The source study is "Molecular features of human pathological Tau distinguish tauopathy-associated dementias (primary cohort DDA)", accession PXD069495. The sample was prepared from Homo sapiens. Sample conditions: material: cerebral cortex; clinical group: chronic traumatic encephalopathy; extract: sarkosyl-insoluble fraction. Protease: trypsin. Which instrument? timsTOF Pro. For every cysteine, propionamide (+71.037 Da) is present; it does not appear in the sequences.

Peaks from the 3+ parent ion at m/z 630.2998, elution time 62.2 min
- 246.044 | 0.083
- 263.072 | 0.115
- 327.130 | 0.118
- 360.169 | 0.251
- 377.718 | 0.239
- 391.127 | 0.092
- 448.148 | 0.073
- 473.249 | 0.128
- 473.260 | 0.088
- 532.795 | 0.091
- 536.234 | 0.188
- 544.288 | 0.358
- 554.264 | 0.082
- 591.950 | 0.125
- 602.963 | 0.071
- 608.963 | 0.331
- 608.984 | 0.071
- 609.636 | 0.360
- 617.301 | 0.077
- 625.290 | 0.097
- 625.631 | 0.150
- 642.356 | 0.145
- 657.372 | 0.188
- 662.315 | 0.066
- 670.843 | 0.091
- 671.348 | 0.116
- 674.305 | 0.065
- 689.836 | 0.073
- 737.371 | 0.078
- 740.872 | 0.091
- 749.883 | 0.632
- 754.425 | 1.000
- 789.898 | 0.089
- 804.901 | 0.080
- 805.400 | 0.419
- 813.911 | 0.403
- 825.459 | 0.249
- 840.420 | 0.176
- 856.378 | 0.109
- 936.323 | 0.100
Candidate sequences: {"DM(+15.99)QGTEEEKAPLALFGH": "very high"}
Modifications: oxidation on M2
Molecular formula: C81H125N21O29S
Calculated monoisotopic mass: 1887.8673 Da
Precursor mass error: +5.4 ppm
Matched intensity: 72%
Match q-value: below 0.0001
Termini: one end was not made by the enzyme
Labelled peaks: b2 263.07 | b3-CH4SO 327.13 | y3 360.17 | y7++ 377.72 | b3 391.13 | b4 448.15 | y4 473.25 | y10-H2O++ 532.80 | y5 544.29 | y16+++ 591.95 | precursor-CH4SO+++ 608.96 | y6 657.37 | y12++ 670.84 | y12++ isotope 671.35 | y14-H2O++ 740.87 | y14++ 749.88 | y7 754.43 | y15-H2O++ 804.90 | y15-NH3++ 805.40 | y15++ 813.91 | y8 825.46 | b8 936.32